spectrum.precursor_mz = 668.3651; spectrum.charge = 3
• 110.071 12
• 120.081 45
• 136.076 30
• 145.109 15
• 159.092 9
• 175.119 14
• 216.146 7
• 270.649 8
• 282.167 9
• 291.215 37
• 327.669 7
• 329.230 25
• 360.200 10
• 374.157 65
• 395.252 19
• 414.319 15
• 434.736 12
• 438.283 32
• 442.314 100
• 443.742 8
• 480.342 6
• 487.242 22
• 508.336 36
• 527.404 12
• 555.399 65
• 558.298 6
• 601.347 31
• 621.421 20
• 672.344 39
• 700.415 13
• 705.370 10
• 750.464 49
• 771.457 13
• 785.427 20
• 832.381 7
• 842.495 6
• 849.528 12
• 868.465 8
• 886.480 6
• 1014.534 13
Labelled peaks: y1 +K(itraq4) at 291.215; y2 +F at 438.283; y3 +Y at 601.347; y4 +V at 700.415; y5 +A at 771.457; y6 +A at 842.495; b2 +(itraq4)-TN at 360.200; b4 +PT at 558.298; b5 +N at 672.344; b6 +I at 785.427; b7 +T at 886.480; b8 +Q at 1014.534; b7-H2O at 868.465; Imm-F at 120.081; Imm-Y at 136.076; cleaved tag at 145.109
Proposed sequence: (itraq4)-TNPTNITQFAAVYFK(itraq4)
Confidence in the match: high, 99%
PTMs: an iTRAQ 4-plex tag on the N-terminus and an iTRAQ 4-plex tag on K15
Formula: C88[13C]6H143N21[15N]2O25
Monoisotopic mass: 2002.0767 Da
Error: -1.6 ppm
Cleavages seen: 12 of 14
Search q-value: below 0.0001

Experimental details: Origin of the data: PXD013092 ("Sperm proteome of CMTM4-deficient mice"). Organism: Mus musculus. Experimental condition: material: sperm; itraq mix: Cmtm4 knockout and wild type. Proteins were digested with trypsin. The instrument used was Q Exactive.